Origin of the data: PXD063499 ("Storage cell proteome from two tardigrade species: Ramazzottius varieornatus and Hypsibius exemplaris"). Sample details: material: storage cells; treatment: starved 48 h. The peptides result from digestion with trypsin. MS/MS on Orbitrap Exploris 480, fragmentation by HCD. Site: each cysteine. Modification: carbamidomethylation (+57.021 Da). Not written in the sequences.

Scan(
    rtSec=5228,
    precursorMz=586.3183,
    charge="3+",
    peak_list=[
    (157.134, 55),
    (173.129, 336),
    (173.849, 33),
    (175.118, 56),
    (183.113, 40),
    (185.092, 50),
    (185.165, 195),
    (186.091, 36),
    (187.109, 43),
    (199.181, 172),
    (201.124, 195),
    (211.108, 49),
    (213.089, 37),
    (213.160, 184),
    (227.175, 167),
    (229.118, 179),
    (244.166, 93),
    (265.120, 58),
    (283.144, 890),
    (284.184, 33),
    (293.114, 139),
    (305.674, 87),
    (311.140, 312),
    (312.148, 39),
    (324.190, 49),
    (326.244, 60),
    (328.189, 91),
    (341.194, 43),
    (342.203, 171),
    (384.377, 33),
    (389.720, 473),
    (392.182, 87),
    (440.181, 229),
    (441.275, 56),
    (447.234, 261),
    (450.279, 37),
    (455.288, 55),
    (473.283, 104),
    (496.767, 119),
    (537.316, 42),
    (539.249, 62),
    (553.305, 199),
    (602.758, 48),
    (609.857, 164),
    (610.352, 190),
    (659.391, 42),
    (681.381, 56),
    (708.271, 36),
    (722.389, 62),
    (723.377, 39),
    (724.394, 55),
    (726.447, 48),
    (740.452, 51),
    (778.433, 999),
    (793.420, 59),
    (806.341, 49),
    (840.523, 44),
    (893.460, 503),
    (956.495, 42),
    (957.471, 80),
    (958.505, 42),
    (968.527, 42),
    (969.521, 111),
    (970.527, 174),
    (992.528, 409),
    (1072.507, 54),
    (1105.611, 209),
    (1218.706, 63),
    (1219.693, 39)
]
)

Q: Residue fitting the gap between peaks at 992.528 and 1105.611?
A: The gap equals 113.083 and corresponds to leucine or isoleucine (L/I), which has a residue mass of 113.084.

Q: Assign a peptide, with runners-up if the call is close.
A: FYEVILVDPAHNAIR
Conf.: 99%

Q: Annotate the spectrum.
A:
mz,ion
175.118,y(1)
185.092,internal-DP-CO
185.165,internal-VI-CO
199.181,internal-IL-CO
201.124,internal-EV-CO
211.108,internal-EV-H2O
213.089,internal-DP
213.160,internal-VI
227.175,internal-IL
229.118,internal-EV
265.120,internal-YE-CO
283.144,a(2)
293.114,internal-YE
305.674,y(5)++
311.140,b(2)
324.190,internal-EVI-H2O
326.244,internal-VIL
328.189,internal-LVD
341.194,y(6)++
342.203,internal-EVI
389.720,y(7)++
392.182,internal-YEV
440.181,b(3)
447.234,y(8)++
455.288,internal-EVIL
473.283,y(4)
496.767,y(9)++
539.249,b(4)
553.305,y(10)++
609.857,y(11)++
659.391,y(12)++
681.381,y(6)
778.433,y(7)
893.460,y(8)
992.528,y(9)
1105.611,y(10)
1218.706,y(11)

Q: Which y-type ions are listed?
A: y1, y4, y5, y6, y7, y8, y9, y10, y11 and y12.

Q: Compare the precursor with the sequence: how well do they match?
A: The m/z should be 586.3175 in theory, so the error is +1.3 ppm.

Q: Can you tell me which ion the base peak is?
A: Ion y(7) is the peak at m/z 778.433: the last 7 residues (PAHNAIR), charge 1+.

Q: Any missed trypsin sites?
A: It has none.